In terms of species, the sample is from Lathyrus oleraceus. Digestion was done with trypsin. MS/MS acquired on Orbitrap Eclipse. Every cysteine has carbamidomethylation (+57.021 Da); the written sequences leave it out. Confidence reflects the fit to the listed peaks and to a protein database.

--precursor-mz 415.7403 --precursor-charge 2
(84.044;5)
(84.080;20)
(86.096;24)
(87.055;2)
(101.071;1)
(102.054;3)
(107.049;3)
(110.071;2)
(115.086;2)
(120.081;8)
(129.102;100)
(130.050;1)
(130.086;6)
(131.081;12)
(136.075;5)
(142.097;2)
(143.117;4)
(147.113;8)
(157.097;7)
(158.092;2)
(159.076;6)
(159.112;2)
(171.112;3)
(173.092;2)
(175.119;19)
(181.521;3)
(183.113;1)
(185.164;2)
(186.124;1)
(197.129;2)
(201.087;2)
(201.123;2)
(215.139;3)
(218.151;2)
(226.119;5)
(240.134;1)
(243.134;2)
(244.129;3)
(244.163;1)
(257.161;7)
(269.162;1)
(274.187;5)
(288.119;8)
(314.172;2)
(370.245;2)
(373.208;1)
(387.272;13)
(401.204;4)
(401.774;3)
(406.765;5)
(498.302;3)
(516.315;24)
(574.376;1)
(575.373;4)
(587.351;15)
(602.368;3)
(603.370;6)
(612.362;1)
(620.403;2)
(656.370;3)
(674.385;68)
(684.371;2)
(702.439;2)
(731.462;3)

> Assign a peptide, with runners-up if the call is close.
GVSAEIVR (confidence 99%)

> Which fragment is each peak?
129.10: a2; 674.39: y6; 86.10: L/I immonium; 516.32: y4; 175.12: y1; 587.35: y5; 387.27: y3; 131.08: int(SA-CO); 288.12: int(SAE); 157.10: b2; 257.16: y2-NH3; 159.08: int(SA); 274.19: y2; 84.04: E-H2O immonium; 226.12: b3-H2O; 401.20: int(SAEI); 244.13: b3; 215.14: int(EI-CO); 498.30: y4-H2O; 102.05: E immonium; 158.09: y1-NH3; 370.25: y3-NH3; 201.09: int(AE); 314.17: int(AEI); 243.13: int(EI); 173.09: int(AE-CO)